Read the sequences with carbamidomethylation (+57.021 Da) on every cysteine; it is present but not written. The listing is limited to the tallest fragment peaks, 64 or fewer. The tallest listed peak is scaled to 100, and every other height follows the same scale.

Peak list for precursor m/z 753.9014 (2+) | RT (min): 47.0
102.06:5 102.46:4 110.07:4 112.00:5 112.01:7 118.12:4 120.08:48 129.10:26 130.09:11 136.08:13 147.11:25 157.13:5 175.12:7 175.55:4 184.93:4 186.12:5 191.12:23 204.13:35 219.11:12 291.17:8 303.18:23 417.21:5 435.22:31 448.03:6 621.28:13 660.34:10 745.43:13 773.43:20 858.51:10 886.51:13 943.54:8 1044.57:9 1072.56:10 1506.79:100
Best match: RGEIFGLIGESGSGK
Confidence: firm
Other candidates: nothing close
Modified residues: none
Elemental formula: C65H107N19O22
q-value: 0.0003
What each peak is: imm. E (102.06) | imm. F (120.08) | y1-H2O+ (129.10) | y1-NH3+ (130.09) | y1+ (147.11) | y2-H2O+ (186.12) | y2+ (204.13) | y3+ (291.17) | y5-H2O+ (417.21) | y5+ (435.22) | y7+ (621.28) | b6+ (660.34) | a7+ (745.43) | b7+ (773.43) | b8+ (886.51) | b9+ (943.54) | b10+ (1072.56) | precursor+ (1506.79)

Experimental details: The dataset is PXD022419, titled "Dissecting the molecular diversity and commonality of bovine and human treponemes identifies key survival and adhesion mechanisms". Recorded for this sample: organism: Treponema pedis; material: cell pellet. Proteins were subjected to digestion with trypsin. Run on Q Exactive.